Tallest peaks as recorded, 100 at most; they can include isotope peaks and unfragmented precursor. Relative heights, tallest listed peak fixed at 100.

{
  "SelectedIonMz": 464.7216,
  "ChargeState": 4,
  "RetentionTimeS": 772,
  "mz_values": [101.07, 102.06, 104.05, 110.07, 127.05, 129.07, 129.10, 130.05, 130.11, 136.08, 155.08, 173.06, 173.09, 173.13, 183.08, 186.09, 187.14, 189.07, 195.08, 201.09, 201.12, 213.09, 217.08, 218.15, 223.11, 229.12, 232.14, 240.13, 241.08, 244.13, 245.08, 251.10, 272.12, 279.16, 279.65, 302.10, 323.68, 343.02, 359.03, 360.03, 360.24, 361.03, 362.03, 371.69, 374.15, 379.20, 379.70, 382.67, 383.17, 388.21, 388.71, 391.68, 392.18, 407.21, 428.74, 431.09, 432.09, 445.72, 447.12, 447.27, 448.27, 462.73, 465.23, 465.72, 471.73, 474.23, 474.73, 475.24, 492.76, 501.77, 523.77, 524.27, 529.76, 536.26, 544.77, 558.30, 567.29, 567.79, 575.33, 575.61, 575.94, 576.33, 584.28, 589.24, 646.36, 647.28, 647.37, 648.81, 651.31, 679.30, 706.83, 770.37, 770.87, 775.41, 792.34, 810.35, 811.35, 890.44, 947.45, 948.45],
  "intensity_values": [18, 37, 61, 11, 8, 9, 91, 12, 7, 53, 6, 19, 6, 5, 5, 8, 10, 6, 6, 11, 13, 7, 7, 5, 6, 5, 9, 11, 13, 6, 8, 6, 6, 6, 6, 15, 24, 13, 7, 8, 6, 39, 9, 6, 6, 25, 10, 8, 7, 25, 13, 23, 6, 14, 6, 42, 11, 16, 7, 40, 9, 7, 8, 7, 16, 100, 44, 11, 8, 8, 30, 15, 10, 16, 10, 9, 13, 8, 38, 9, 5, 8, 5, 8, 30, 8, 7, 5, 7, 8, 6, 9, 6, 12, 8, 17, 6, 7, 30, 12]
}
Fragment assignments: 232.14 [y2 +RG], 360.24 [y3 +K], 447.27 [y4 +S], 575.33 [y5 +Q], 646.36 [y6 +A], 323.68 [y6 2+], 775.41 [y7 +E], 388.21 [y7 2+], 890.44 [y8 +D], 445.72 [y8 2+], 947.45 [y9 +G], 474.23 [y9 2+], 523.77 [y10 2+ +V], 648.81 [y12 2+ +SY], 770.37 [y14 2+ +KD], 575.61 [y16 3+ +GQ], 189.07 [b2 +MG], 647.28 [b6], 810.35 [b7 +Y], 558.30 [y5-NH3], 279.16 [y5-H2O 2+], 279.65 [y5-NH3 2+], 379.20 [y7-H2O 2+], 792.34 [b7-H2O], 173.06 [GD internal], 173.09 [EA-CO internal], 183.08 [EA-H2O internal], 186.09 [GQ internal], 201.09 [EA internal], 217.08 [DE-CO internal], 223.11 [SY-CO internal], 244.13 [KD internal], 245.08 [DE internal], 251.10 [SY internal], 272.12 [VGD internal], 302.10 [GDE internal], 101.07 [Imm-Q], 102.06 [Imm-E], 104.05 [Imm-M], 136.08 [Imm-Y], 379.70 [y7-H2O 2+ 13C], 388.71 [y7 2+ 13C], 448.27 [y4 13C], 474.73 [y9 2+ 13C], 524.27 [y10 2+ 13C], 575.94 [y16 3+ 13C], 576.33 [y5 13C], 647.37 [y6 13C], 770.87 [y14 2+ 13C], 811.35 [b7 13C], 948.45 [y9 13C]
Suggested sequence: MGQKDSYVGDEAQSKRG
Estimated probability: 99%
Modifications: none
Formula: C75H122N24O29S
Calculated monoisotopic mass: 1854.8530 Da
Precursor mass error: +2.3 ppm
Matched intensity: 60%
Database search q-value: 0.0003
Measured neutral mass: 1854.857 Da

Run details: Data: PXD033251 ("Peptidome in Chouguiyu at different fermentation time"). The analysed material came from Siniperca chuatsi. Fish homogenised in 0.01 M HCl, ethanol precipitation of protein, desalting, lyophilisation, Oasis HLB and MCX cleanup; Easy-nLC 1200 C18 90 min gradient, Q Exactive HF-X positive mode, m/z 350-1500, data-dependent top-20 MS/MS. Sample details: material: fermented fish (Chouguiyu); treatment: spontaneous fermentation; time: 8 days fermentation; extract: peptide extract (0.01 M HCl, ethanol deproteinised). Protease treatment was omitted before the peptides were measured. Frag. method: HCD.